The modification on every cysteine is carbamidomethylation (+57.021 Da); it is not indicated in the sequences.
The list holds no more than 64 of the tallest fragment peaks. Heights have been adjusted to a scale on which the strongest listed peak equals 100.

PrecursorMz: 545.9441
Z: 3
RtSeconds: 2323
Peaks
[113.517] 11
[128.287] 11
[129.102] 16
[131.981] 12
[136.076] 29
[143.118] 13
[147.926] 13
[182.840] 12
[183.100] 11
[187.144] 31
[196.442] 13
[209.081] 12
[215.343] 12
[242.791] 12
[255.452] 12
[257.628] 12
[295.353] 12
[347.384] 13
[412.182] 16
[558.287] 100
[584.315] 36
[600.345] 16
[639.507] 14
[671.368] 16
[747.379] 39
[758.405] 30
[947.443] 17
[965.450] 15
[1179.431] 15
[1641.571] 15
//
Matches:
#1 AVRQEYMSLPQGEK, 90%
Modifications: none | Bonds covered: 5 of 13 | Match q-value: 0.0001 | Source protein: Glutamine synthetase (LOC115592361, A0A671YVC0) | Protein positions: 13-26 | Measured neutral mass: 1634.810 Da | Order not shown by the fragments: A1-E5, P10-K14
Assignments: 129.102 y1-H2O, 136.076 imm Y, 143.118 a2, 412.182 PQGE internal, 558.287 y5, 584.315 b5, 671.368 y6, 747.379 b6, 758.405 y7, 947.443 b8-H2O, 965.450 b8

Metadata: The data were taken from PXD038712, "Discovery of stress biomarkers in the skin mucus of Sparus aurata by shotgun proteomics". The specimen is from Sparus aurata. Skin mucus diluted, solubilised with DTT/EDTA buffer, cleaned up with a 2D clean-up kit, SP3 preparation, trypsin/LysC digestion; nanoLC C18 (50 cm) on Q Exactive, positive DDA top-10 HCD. Sample conditions: material: skin mucus; treatment: hypoxia. Enzyme used for proteolysis: trypsin. Data were collected on Q Exactive.